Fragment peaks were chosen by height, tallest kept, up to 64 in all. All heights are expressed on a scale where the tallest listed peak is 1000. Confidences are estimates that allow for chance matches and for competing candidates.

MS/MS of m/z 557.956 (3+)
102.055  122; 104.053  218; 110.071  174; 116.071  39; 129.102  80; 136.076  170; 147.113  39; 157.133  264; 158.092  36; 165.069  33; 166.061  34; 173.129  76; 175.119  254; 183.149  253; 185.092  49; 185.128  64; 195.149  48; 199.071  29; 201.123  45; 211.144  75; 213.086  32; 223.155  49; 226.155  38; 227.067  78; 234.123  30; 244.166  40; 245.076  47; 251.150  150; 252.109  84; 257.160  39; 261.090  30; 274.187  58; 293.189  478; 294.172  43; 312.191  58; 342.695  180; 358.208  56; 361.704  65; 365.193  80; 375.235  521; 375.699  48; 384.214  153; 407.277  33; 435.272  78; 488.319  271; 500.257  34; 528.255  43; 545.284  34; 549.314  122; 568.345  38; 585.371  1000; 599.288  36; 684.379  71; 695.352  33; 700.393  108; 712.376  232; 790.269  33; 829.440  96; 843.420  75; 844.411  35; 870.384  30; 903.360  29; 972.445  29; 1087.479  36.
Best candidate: AILHNYMEDPITVR
Probability: 99%
Modifications: none | Calculated monoisotopic mass: 1670.8450 Da | Share of listed intensity explained: 83% | Measured neutral mass: 1670.846 Da
Assignments:
- immonium E, 102.055
- immonium M, 104.053
- immonium H, 110.071
- immonium Y, 136.076
- a2, 157.133
- y1-NH3, 158.092
- int TV-CO, 173.129
- y1, 175.119
- int PI-CO, 183.149
- int DP-CO, 185.092
- b2, 185.128
- int TV, 201.123
- int PI, 211.144
- int DP, 213.086
- int LH-CO, 223.155
- int ED-H2O, 227.067
- int ED, 245.076
- int LH, 251.150
- int HN, 252.109
- y2-NH3, 257.160
- int ME, 261.090
- y2, 274.187
- y5(2+), 293.189
- int PIT, 312.191
- y3-NH3, 358.208
- int LHN, 365.193
- y3, 375.235
- a4, 407.277
- b4, 435.272
- y4, 488.319
- int LHNY, 528.255
- b5, 549.314
- y5-NH3, 568.345
- y5, 585.371
- a6, 684.379
- b6-NH3, 695.352
- y6, 700.393
- b6, 712.376
- y7, 829.440
- b7, 843.420
- b9, 1087.479

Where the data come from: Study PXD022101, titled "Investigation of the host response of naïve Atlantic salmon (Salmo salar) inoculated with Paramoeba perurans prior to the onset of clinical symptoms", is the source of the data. This sample is of Salmo salar origin. The sample: material: blood serum. The proteins underwent trypsin digestion. MS2 spectra: HCD, acquired on Q Exactive.